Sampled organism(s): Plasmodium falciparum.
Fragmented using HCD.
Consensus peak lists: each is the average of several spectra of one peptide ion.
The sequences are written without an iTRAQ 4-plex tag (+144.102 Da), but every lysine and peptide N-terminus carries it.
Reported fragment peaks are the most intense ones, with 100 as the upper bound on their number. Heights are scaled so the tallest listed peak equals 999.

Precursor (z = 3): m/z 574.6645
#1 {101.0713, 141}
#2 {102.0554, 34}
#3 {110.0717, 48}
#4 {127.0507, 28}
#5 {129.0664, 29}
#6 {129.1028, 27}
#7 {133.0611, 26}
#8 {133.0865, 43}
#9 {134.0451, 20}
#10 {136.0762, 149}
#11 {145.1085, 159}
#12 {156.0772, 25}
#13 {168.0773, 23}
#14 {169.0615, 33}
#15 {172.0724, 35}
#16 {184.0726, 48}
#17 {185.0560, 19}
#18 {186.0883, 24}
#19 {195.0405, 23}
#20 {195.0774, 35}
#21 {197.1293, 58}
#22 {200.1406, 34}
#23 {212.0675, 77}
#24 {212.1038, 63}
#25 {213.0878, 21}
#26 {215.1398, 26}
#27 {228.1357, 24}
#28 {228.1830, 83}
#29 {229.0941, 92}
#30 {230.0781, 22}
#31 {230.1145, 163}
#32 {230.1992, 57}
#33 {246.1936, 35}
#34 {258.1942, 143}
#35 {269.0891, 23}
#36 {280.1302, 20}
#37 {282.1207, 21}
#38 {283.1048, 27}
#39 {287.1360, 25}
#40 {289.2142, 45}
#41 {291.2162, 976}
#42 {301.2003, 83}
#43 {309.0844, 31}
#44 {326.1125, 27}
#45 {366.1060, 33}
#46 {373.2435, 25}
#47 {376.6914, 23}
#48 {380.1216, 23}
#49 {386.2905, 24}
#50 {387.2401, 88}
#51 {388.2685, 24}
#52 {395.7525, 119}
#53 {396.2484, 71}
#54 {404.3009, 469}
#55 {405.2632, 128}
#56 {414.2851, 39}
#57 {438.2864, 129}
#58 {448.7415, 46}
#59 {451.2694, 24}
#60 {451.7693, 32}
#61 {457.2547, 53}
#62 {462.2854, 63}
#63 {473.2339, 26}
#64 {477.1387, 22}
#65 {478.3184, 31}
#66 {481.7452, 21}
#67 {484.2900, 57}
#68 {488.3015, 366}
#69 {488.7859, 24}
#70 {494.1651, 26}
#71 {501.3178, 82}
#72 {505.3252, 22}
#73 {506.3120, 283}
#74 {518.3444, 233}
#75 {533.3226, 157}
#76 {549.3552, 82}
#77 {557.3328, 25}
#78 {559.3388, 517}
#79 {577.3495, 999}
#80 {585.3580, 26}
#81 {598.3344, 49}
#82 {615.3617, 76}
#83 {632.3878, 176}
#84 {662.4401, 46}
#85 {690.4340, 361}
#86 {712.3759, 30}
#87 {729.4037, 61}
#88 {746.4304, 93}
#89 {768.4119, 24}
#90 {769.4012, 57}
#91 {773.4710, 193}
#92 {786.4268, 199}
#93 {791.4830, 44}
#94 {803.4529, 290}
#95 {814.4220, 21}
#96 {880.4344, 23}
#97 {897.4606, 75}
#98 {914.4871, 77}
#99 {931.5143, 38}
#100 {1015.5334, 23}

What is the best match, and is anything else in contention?
  LFTALTQGNNNLK	very strong, 99%

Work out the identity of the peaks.
101.0713 imm. Q | 145.1085 whole tag | 172.0724 internal-GN | 186.0883 internal-QG | 197.1293 internal-LT-H2O | 200.1406 internal-NL-CO | 212.1038 internal-TQ-H2O | 215.1398 internal-LT | 228.1357 internal-NL | 229.0941 internal-NN | 230.1145 internal-TQ | 230.1992 a1+ | 258.1942 b1+ | 287.1360 internal-TQG | 291.2162 y1+ | 386.2905 y2-H2O+ | 404.3009 y2+ | 405.2632 b2+ | 478.3184 a3+ | 488.3015 b3-H2O+ | 501.3178 y3-NH3+ | 506.3120 b3+ | 518.3444 y3+ | 549.3552 a4+ | 559.3388 b4-H2O+ | 577.3495 b4+ | 615.3617 y4-NH3+ | 632.3878 y4+ | 662.4401 a5+ | 690.4340 b5+ | 729.4037 y5-NH3+ | 746.4304 y5+ | 773.4710 b6-H2O+ | 786.4268 y6-NH3+ | 791.4830 b6+ | 803.4529 y6+ | 914.4871 y7-NH3+ | 931.5143 y7+ | 1015.5334 y8-NH3+